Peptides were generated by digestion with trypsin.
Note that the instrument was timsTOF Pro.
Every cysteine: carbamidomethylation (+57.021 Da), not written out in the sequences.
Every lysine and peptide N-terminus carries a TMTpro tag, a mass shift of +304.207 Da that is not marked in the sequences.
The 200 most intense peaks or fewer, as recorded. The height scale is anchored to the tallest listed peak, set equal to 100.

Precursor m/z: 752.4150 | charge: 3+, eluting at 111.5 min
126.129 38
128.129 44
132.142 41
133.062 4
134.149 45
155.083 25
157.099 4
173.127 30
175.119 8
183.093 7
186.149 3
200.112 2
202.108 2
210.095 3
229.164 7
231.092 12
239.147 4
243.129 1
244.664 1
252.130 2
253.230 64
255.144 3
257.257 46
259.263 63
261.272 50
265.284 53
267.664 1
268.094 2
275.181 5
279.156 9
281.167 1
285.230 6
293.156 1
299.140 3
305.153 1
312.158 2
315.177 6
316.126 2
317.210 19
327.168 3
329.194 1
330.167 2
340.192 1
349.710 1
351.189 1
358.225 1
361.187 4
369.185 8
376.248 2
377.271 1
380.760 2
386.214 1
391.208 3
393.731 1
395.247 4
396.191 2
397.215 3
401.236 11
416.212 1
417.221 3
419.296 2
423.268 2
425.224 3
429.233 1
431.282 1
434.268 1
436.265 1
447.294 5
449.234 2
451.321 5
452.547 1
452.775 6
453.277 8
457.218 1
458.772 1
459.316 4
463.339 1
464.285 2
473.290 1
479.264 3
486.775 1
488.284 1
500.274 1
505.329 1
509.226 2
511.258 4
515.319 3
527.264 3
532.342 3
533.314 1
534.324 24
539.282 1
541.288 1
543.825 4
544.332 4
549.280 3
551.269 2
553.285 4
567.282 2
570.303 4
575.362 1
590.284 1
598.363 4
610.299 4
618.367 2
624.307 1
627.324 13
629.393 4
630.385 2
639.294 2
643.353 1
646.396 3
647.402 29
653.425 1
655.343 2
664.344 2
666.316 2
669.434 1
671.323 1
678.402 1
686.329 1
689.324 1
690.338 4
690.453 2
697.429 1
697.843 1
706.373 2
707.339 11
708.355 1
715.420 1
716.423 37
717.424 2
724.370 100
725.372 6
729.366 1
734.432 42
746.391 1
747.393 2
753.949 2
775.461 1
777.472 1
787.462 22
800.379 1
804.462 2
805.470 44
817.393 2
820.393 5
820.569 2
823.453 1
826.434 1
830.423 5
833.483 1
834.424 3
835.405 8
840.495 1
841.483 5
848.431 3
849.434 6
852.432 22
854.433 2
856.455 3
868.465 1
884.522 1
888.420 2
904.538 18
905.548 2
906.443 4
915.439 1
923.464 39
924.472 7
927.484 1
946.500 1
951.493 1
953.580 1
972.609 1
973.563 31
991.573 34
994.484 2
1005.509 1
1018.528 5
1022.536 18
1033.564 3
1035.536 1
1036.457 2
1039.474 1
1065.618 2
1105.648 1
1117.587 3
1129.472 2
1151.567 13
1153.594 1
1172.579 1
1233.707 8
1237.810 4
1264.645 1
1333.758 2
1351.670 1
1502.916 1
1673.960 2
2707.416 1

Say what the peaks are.
175.119 is y1 | 329.194 is y3 | 386.214 is y4 | 570.303 is y6 | 627.324 is y7 | 724.370 is y8 | 852.432 is y9 | 923.464 is y10 | 1022.536 is y11 | 1151.567 is y12 | 1264.645 is y13 | 1351.670 is y14 | 376.248 is b1 | 447.294 is b2 | 534.324 is b3 | 647.402 is b4 | 734.432 is b5 | 805.470 is b6 | 904.538 is b7 | 991.573 is b8 | 1233.707 is b10 | 255.144 is y2-NH3 | 369.185 is y4-NH3 | 610.299 is y7-NH3 | 305.153 is y7-H2O 2+ | 706.373 is y8-H2O | 707.339 is y8-NH3 | 834.424 is y9-H2O | 835.405 is y9-NH3 | 906.443 is y10-NH3 | 1005.509 is y11-NH3 | 567.282 is y12-H2O 2+ | 629.393 is b4-H2O | 716.423 is b5-H2O | 787.462 is b6-H2O | 973.563 is b8-H2O | 419.296 is a2 | 777.472 is a6 | 155.083 is int. PG | 330.167 is int. SLE | 429.233 is int. VSLE | 126.129 is tag reporter | 128.129 is tag reporter | 132.142 is tag reporter | 134.149 is tag reporter | 717.424 is b5-H2O isotope | 725.372 is y8 isotope | 905.548 is b7 isotope | 924.472 is y10 isotope

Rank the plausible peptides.
AASISAVSLEVAQPGPSGGPR
Reliability: secure